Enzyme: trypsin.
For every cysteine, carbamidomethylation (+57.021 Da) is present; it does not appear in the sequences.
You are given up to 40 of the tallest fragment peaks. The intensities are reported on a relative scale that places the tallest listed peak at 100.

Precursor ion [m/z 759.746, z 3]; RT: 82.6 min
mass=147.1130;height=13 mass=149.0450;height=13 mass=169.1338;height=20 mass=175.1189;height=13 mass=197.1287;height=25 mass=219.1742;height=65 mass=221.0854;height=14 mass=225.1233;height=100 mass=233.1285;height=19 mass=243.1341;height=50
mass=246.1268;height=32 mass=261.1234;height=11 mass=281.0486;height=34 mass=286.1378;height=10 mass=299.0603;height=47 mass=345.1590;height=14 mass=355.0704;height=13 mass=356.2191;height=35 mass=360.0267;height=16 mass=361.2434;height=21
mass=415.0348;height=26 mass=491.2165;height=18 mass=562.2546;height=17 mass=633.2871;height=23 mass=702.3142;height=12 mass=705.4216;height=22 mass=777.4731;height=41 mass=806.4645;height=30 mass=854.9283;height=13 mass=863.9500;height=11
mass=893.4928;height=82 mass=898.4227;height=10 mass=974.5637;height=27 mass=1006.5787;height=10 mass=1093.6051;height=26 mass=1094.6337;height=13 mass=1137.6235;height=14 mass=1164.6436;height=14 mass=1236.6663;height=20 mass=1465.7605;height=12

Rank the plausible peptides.
(ac)-SLLPVPYTEAASLSTGSTVTIK - 99%

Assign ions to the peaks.
y1 +K = 147.1130 | y3 +TI = 361.2434 | y7 = 705.4216 | y8 +T = 806.4645 | y9 +S = 893.4928 | y10 +L = 1006.5787 | y11 +S = 1093.6051 | y12 +A = 1164.6436 | y15 +TEA = 1465.7605 | b2 +(ac)-SL = 243.1341 | b3 +L = 356.2191 | y17-NH3^2 = 854.9283 | b2-H2O = 225.1233 | internal-PV-CO = 169.1338 | internal-PV = 197.1287 | internal-PY-CO = 233.1285 | internal-PY = 261.1234 | internal-PYTE = 491.2165 | internal-PYTEA = 562.2546 | internal-PYTEAA = 633.2871

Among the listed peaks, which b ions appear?
b2 and b3.

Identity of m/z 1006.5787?
The peak at m/z 1006.5787 belongs to y10, i.e. the last 10 residues (LSTGSTVTIK), charge 1+.